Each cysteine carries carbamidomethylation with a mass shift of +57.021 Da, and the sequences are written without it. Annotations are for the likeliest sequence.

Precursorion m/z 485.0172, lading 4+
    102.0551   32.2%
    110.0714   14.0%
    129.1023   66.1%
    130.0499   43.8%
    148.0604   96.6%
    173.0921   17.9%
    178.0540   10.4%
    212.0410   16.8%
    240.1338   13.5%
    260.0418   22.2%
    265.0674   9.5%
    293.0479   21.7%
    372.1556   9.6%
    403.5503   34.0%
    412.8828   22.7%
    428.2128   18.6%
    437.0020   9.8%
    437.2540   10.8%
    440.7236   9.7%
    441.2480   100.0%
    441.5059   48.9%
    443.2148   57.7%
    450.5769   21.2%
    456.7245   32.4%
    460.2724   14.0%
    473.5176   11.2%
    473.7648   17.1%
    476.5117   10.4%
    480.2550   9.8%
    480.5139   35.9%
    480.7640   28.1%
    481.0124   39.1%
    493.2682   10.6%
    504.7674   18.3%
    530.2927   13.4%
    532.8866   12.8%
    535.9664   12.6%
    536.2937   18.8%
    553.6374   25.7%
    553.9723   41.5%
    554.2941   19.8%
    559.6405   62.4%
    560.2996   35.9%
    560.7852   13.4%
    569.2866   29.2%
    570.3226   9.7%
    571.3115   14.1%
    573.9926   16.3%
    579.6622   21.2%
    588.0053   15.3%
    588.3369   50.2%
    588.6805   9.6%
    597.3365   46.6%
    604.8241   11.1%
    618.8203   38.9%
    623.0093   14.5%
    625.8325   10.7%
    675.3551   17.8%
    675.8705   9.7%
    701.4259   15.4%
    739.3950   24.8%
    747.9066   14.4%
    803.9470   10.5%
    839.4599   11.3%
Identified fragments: 148.0604 y1, 559.6405 b14(3+), 588.3369 y5, 597.3365 b15(3+), 130.0499 y1-H2O, 481.0124 p-NH3(4+) isotope, 618.8203 b10(2+), 480.5139 p-H2O(4+), 102.0551 imm E, 569.2866 b9(2+), 480.7640 p-NH3(4+), 739.3950 b12(2+), 412.8828 b10(3+), 450.5769 b11(3+), 579.6622 y14(3+), 504.7674 b8(2+), 173.0921 a2, 675.3551 b11(2+), 701.4259 y6, 571.3115 y5-NH3, 460.2724 y4, 110.0714 imm H, 535.9664 b13(3+), 493.2682 b12(3+), 570.3226 y5-H2O, 440.7236 b7(2+)
Possible sequences:
  AEKREHEKEVLQKAIE	almost certain
PTMs: none
Formula: C83H141N25O28
Bonds covered: 10 of 15
Taxon: Homo sapiens
Measured neutral mass: 1936.040 Da
Residues the ladder does not order: A1-E2, K3-E7

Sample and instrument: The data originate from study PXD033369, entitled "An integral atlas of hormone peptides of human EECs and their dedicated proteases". Organism of origin: Homo sapiens. Experimental condition: genotype: CPE knockout. These are peptides measured without any protease digest. The peptides were measured on Orbitrap Exploris 480.